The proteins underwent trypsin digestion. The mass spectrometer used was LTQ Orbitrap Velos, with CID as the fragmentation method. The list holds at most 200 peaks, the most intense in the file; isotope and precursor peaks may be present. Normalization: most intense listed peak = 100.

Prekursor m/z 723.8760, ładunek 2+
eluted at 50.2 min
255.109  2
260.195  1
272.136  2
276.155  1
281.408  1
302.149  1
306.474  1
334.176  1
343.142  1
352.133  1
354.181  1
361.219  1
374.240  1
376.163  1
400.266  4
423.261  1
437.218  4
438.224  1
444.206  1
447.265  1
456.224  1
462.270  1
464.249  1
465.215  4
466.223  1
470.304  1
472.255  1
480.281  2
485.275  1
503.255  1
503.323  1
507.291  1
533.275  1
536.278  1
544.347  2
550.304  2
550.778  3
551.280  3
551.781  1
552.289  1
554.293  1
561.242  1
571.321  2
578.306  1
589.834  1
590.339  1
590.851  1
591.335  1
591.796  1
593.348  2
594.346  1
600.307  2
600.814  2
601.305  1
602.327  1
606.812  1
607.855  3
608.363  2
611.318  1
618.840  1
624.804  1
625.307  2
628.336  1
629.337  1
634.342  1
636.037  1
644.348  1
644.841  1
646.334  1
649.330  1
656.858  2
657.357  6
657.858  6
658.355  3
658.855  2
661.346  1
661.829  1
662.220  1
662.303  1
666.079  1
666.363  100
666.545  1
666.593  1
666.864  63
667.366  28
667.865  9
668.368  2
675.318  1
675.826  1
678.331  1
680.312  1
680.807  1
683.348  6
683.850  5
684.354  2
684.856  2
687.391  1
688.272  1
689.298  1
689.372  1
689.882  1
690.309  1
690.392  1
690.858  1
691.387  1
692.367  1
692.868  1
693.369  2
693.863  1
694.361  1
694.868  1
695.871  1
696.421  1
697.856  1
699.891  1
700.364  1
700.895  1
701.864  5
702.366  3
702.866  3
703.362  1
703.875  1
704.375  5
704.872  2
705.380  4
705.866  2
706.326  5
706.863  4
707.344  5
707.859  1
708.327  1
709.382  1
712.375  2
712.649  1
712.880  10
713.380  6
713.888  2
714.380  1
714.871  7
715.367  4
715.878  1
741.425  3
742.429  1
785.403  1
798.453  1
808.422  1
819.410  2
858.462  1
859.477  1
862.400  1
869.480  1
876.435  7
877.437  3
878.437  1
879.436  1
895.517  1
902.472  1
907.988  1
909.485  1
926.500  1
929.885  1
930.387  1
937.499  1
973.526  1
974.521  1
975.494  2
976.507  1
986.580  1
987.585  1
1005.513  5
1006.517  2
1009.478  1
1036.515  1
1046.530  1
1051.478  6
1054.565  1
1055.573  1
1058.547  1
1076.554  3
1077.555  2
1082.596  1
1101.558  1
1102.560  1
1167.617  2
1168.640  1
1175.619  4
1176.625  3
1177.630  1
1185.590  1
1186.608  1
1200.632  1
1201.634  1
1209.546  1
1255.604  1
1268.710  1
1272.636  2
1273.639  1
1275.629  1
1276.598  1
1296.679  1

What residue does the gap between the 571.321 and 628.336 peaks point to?
Observed difference: 57.015. Matching residue: glycine (G). Residue mass: 57.021.

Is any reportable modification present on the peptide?
No.

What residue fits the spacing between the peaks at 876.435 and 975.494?
Observed difference: 99.059. Matching residue: valine (V). Residue mass: 99.068.

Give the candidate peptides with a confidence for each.
DRVTVGIGAGQMSR, probability 0.99

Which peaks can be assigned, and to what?
b2-NH3 (255.109) | b2 (272.136) | b3-NH3 (354.181) | y3-NH3 (376.163) | b4 (472.255) | b5-NH3 (554.293) | y5-NH3 (561.242) | b5 (571.321) | b6-NH3 (611.318) | b6 (628.336) | b6 13C (629.337) | y13-H2O(2+) (657.357) | y13-NH3(2+) (657.858) | y13-NH3(2+) 13C (658.355) | y13-NH3(2+) 13C2 (658.855) | y13(2+) (666.363) | y13(2+) 13C (666.864) | y13(2+) 13C2 (667.366) | y13(2+) 13C3 (667.865) | y7-NH3 (689.298) | y7 (706.326) | p-H2O(2+) (714.871) | p-H2O(2+) 13C (715.367) | b7 (741.425) | b7 13C (742.429) | b8 (798.453) | y8 (819.410) | b9 (869.480) | y9 (876.435) | y9 13C (877.437) | y9 13C2 (878.437) | y9 13C3 (879.436) | b10-NH3 (909.485) | b10 (926.500) | y10 (975.494) | b11 (1054.565) | b11 13C (1055.573) | y11-H2O (1058.547) | y11 (1076.554) | y11 13C (1077.555) | y12 (1175.619) | y12 13C (1176.625) | y12 13C2 (1177.630) | b12 (1185.590) | b13-NH3 (1255.604) | b13 (1272.636) | b13 13C (1273.639)

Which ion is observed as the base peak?
m/z 666.363 is assigned as y13(2+), that is, the last 13 residues (RVTVGIGAGQMSR), charge 2+.